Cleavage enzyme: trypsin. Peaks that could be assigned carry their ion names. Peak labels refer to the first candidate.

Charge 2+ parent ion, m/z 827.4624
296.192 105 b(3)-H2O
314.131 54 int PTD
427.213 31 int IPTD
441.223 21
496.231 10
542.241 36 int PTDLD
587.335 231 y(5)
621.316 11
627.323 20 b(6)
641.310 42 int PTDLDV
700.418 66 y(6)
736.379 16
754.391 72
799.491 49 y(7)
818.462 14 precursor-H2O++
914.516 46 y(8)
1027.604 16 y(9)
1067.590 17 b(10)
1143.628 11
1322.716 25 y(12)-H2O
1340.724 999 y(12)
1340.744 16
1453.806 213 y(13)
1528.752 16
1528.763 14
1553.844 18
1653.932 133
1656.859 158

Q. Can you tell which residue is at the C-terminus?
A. Lysine, symbol K.

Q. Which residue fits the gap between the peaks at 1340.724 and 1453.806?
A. The step is 113.082; leucine or isoleucine (L/I) has residue mass 113.084 and matches it.

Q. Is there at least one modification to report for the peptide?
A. No, there is none to report.

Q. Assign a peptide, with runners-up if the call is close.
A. VTIPTDLDVIPETLK
Reliability: 0.99

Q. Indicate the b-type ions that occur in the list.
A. b6 and b10.

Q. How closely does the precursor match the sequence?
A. The computed m/z is 827.4691; the error is therefore -8.1 ppm.